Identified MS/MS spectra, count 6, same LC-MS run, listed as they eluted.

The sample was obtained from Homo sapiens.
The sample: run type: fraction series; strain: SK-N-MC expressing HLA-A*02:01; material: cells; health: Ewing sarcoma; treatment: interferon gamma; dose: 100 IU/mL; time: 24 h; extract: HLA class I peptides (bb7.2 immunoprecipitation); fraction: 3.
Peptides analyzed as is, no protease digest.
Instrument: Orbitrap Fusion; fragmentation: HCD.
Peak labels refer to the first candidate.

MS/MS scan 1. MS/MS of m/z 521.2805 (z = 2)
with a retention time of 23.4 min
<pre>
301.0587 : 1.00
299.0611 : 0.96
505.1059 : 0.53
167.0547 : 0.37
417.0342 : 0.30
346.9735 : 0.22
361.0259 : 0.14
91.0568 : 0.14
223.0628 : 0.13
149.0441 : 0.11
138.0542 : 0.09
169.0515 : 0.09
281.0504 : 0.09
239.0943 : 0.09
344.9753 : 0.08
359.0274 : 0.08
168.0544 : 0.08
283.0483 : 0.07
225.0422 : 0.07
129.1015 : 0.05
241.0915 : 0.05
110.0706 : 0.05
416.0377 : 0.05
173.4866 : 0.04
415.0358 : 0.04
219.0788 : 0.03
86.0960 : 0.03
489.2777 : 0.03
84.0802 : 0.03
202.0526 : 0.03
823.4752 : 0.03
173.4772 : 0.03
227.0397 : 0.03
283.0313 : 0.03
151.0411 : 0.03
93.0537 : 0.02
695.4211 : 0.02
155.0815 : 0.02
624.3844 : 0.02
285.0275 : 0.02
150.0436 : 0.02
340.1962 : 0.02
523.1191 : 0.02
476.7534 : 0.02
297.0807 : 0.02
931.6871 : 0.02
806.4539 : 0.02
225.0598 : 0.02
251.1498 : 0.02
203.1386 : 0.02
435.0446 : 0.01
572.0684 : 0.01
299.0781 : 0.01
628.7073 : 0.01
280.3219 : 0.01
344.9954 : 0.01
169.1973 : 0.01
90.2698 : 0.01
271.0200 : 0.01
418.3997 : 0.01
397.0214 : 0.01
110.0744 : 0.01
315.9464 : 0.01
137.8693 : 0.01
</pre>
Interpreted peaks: 110.0706 H immonium, 219.0788 b2, 86.0960 L/I immonium, 489.2777 precursor-CH4SO++, 84.0802 K-NH3 immonium, 823.4752 y8, 695.4211 y7, 155.0815 b2-CH4SO, 624.3844 y6, 340.1962 y3, 476.7534 b9++, 806.4539 y8-NH3, 203.1386 y2
Peptide call: AM(+15.99)QAGKVHLA
Assignment confidence: 90%
PTMs: oxidation on M2
Bond coverage: 6 of 9

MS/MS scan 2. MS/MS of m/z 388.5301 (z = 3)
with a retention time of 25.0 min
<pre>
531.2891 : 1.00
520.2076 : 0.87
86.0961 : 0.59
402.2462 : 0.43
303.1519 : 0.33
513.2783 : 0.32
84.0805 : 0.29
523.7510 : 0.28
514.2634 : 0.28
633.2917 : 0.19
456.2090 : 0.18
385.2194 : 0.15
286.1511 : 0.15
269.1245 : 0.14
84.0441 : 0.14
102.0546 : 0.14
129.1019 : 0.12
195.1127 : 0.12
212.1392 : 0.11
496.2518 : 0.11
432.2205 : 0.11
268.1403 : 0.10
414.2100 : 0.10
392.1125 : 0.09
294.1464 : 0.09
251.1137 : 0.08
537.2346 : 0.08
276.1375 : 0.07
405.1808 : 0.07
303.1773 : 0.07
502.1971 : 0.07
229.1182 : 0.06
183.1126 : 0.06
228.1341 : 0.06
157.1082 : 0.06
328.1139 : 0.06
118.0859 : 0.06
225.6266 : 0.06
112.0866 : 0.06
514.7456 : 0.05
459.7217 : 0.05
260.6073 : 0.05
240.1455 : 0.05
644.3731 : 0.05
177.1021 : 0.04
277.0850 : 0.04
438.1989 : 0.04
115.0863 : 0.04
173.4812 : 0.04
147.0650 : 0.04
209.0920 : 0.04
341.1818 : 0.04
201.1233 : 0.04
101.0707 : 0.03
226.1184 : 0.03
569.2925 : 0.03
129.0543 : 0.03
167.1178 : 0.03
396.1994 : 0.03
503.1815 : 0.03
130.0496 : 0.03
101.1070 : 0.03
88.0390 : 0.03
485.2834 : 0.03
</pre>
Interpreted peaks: 531.2891 y4, 520.2076 b4, 86.0961 L/I immonium, 402.2462 y3, 513.2783 y4-H2O, 84.0805 K-NH3 immonium, 523.7510 b8++, 514.2634 y4-NH3, 633.2917 b5, 456.2090 b4-CH4SO, 385.2194 y3-NH3, 286.1511 int ER, 84.0441 E-H2O immonium, 102.0546 E immonium, 212.1392 b2-CH4SO, 268.1403 int ER-H2O, 414.2100 int ERQ, 392.1125 int M(+15.99)ED, 276.1375 b2, 405.1808 b3, 502.1971 b4-H2O, 229.1182 y2-NH3, 228.1341 y2-H2O, 118.0859 y1, 112.0866 R-NH3 immonium, 514.7456 b8-H2O++, 459.7217 b7++, 260.6073 b4++, 644.3731 y5, 277.0850 int M(+15.99)E, 341.1818 b3-CH4SO, 101.0707 Q immonium, 569.2925 b5-CH4SO, 396.1994 int ERQ-H2O, 503.1815 b4-NH3, 101.1070 a1, 88.0390 D immonium
Peptide call: KM(+15.99)EDIERQV
Assignment confidence: 99%
PTMs: oxidation on M2
Bond coverage: 7 of 8

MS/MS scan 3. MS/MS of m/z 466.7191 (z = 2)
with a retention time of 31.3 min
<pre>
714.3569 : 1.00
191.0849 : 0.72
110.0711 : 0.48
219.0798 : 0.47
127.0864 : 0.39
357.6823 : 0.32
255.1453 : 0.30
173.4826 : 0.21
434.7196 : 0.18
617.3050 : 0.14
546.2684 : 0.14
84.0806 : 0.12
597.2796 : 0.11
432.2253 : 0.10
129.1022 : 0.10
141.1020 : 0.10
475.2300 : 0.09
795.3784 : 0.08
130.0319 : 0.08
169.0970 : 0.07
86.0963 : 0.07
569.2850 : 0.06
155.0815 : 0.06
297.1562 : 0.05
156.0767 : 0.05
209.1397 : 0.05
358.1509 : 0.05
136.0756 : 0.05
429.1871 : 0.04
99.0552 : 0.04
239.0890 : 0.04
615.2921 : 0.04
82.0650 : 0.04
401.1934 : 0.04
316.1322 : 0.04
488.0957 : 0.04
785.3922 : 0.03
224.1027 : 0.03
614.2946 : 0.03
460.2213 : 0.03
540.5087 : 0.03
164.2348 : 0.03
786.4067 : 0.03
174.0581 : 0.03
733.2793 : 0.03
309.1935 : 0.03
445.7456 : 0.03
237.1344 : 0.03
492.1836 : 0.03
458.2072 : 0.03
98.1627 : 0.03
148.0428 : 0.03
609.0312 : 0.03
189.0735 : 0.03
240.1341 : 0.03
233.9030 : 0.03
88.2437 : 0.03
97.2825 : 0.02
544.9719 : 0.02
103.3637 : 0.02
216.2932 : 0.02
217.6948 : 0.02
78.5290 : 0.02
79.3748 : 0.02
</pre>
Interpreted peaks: 714.3569 y7, 191.0849 a2, 110.0711 H immonium, 219.0798 b2, 357.6823 y7++, 255.1453 y2, 434.7196 precursor-CH4SO++, 617.3050 y6, 546.2684 y5, 597.2796 int PAAGYH, 141.1020 int AP-CO, 475.2300 y4, 169.0970 int AP, 155.0815 b2-CH4SO, 297.1562 int PAAG, 358.1509 int GYH, 136.0756 Y immonium, 429.1871 int AGYH, 316.1322 b3, 785.3922 y8, 614.2946 b7-CH4SO, 460.2213 int PAAGY, 237.1344 y2-H2O, 458.2072 b5, 240.1341 int APA
Peptide call: M(+15.99)APAAGYHV
Assignment confidence: 99%
PTMs: oxidation on M1
Bond coverage: 6 of 8

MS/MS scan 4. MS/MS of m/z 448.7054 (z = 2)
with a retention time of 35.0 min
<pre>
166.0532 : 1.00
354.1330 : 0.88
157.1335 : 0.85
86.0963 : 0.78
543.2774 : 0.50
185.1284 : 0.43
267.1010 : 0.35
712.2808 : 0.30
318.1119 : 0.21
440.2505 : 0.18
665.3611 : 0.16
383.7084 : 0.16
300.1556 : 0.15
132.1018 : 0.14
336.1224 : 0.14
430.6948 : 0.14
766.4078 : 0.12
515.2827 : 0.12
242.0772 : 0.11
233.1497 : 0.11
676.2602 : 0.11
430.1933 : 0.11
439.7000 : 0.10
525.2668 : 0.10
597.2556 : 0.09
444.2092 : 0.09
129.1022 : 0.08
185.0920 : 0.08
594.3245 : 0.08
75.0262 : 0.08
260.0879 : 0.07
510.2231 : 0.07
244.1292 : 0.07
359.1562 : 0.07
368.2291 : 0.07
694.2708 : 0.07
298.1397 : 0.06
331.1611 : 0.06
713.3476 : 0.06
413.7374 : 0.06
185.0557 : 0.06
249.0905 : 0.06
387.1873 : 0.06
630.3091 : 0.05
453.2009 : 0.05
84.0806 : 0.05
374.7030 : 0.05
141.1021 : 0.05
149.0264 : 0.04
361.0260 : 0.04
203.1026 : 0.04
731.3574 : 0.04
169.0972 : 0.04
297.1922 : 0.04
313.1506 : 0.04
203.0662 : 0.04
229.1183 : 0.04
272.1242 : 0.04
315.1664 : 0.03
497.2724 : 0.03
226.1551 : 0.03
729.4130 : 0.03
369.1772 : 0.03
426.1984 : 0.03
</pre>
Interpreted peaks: 166.0532 y1, 354.1330 y3, 157.1335 a2, 86.0963 L/I immonium, 543.2774 b6, 185.1284 b2, 267.1010 y2, 712.2808 y7, 300.1556 b3, 336.1224 y3-H2O, 515.2827 a6, 242.0772 int DSG-H2O, 439.7000 precursor-H2O++, 525.2668 b6-H2O, 597.2556 y6, 444.2092 b5, 260.0879 int DSG, 510.2231 y5, 244.1292 int SGV, 359.1562 int DSGV, 694.2708 y7-H2O, 331.1611 int SGVS, 713.3476 b8-H2O, 185.0557 int DS-H2O, 249.0905 y2-H2O, 387.1873 b4, 630.3091 b7, 453.2009 y4, 203.1026 y2-CH4SO, 731.3574 b8, 203.0662 int DS, 229.1183 int LD, 369.1772 b4-H2O, 426.1984 b5-H2O
Peptide call: ALDSGVSTM(+15.99)
Assignment confidence: 99%
PTMs: oxidation on M9
Bond coverage: 7 of 8
Probable second peptide in the scan: APKAPEATL/2 at m/z 449.26, with 132.1018 y1, 169.0972 b2, 233.1497 y2, 297.1922 b3, 368.2291 b4, 594.3245 b6, 665.3611 b7, 729.4130 y7, 766.4078 b8

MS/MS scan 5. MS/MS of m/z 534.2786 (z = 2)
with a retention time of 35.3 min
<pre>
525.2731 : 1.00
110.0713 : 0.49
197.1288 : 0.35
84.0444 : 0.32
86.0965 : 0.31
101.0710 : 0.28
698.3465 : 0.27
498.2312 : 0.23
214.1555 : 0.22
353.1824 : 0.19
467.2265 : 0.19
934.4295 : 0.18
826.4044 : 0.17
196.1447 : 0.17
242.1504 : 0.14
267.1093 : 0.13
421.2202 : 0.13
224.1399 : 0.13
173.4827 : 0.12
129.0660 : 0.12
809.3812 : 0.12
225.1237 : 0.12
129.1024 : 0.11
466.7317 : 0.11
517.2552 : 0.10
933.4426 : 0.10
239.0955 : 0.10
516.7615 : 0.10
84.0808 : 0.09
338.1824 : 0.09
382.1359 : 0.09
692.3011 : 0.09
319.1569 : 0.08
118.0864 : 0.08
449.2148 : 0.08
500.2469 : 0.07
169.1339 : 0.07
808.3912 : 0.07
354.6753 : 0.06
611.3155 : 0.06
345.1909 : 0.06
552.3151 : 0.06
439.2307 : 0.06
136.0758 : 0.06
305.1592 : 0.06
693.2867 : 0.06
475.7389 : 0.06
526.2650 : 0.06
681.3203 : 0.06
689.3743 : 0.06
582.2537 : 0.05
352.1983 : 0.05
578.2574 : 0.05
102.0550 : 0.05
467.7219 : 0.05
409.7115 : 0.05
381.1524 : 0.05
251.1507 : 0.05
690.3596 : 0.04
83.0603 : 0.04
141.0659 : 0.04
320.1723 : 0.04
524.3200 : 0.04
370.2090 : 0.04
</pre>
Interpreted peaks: 525.2731 precursor-H2O++, 110.0713 H immonium, 84.0444 E-H2O immonium, 86.0965 L/I immonium, 101.0710 a1, 698.3465 y6, 498.2312 y4, 214.1555 a2, 353.1824 b3-NH3, 467.2265 b8-NH3++, 826.4044 y7, 242.1504 b2, 267.1093 int HE, 224.1399 b2-H2O, 809.3812 y7-NH3, 225.1237 b2-NH3, 466.7317 b8-H2O++, 933.4426 b8-NH3, 338.1824 int SIH, 118.0864 y1, 808.3912 y7-H2O, 611.3155 y5, 345.1909 b6-H2O++, 552.3151 b5-H2O, 439.2307 b4-H2O, 475.7389 b8++, 681.3203 y6-NH3, 689.3743 b6-H2O, 352.1983 b3-H2O, 102.0550 E immonium, 409.7115 b7-H2O++, 381.1524 int HEN, 251.1507 int IH, 690.3596 b6-NH3, 320.1723 int SIH-H2O, 370.2090 b3
Peptide call: QLQSIHENV
Assignment confidence: 99%
PTMs: none
Bond coverage: 5 of 8

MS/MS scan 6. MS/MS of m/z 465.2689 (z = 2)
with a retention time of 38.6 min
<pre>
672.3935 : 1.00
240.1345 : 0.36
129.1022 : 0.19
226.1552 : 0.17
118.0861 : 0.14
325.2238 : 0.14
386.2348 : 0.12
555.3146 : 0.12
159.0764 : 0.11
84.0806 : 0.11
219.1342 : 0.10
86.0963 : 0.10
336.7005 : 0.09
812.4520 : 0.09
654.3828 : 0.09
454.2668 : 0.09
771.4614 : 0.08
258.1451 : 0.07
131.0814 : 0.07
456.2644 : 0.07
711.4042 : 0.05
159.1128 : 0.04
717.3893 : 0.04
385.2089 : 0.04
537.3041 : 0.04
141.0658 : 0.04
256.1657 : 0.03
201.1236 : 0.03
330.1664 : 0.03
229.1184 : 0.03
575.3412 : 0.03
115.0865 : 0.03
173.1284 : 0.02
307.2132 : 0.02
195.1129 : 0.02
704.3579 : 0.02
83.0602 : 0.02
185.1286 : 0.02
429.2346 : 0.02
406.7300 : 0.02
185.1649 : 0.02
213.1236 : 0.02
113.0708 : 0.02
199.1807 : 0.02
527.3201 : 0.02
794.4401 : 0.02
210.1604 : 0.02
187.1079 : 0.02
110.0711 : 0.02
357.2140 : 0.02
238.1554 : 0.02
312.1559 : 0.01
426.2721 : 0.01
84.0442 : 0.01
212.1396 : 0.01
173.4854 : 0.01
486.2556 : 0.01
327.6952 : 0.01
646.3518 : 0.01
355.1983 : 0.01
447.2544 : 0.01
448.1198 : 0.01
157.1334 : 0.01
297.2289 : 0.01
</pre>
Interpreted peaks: 672.3935 y6, 240.1345 b3-H2O, 226.1552 int PK, 118.0861 y1, 325.2238 int VPK, 386.2348 y7++, 555.3146 int PKVET, 159.0764 b2, 84.0806 K-NH3 immonium, 219.1342 y2, 336.7005 y6++, 812.4520 b8, 654.3828 y6-H2O, 454.2668 int PKVE, 771.4614 y7, 258.1451 b3, 131.0814 a2, 456.2644 precursor-H2O++, 711.4042 b7, 159.1128 int SV-CO, 141.0658 b2-H2O, 201.1236 y2-H2O, 330.1664 y3-H2O, 229.1184 int VE, 575.3412 y5, 429.2346 y4-H2O, 406.7300 b8++, 794.4401 b8-H2O, 187.1079 int SV, 357.2140 int KVE, 84.0442 E-H2O immonium, 327.6952 y6-H2O++, 355.1983 b4
Peptide call: ASVPKVETV
Assignment confidence: 99%
PTMs: none
Bond coverage: 5 of 8